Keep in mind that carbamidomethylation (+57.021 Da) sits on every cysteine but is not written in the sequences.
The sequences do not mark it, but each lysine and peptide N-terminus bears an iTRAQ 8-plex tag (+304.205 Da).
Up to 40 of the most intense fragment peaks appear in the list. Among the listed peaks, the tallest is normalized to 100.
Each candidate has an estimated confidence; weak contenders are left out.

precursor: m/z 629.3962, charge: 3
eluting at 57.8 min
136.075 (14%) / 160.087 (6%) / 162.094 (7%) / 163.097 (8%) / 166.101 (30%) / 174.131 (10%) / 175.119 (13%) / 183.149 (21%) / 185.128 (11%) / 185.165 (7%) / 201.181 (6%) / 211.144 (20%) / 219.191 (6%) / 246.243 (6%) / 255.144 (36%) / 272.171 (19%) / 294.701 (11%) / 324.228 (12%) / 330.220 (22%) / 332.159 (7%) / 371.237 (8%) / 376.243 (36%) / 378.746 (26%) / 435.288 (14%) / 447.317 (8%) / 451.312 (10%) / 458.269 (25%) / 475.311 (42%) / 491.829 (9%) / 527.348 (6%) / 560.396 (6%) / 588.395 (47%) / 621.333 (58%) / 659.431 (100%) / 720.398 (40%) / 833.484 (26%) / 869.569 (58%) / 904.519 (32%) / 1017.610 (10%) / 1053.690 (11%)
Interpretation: AVLAPLIALVYSVPR
Certainty: 0.99
Modifications: only the fixed ones | Chemical formula: C83[13C]7H152N21[15N]O21 | Monoisotopic mass: 1885.1708 Da | Precursor mass error: -2.1 ppm | Explained intensity: 77% | Order not fixed by the main ion series: P5-L6
Identified fragments: 136.075 [immonium Y], 175.119 [y1], 183.149 [int PL-CO], 185.128 [int LA], 211.144 [int PL], 255.144 [y2-NH3], 272.171 [y2], 324.228 [int PLI], 371.237 [y3], 376.243 [b1], 447.317 [a2], 458.269 [y4], 475.311 [b2], 560.396 [a3], 588.395 [b3], 621.333 [y5], 659.431 [b4], 720.398 [y6], 833.484 [y7], 869.569 [b6], 904.519 [y8], 1017.610 [y9], 1053.690 [b8]

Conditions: The protease used was trypsin. MS instrument: Q Exactive.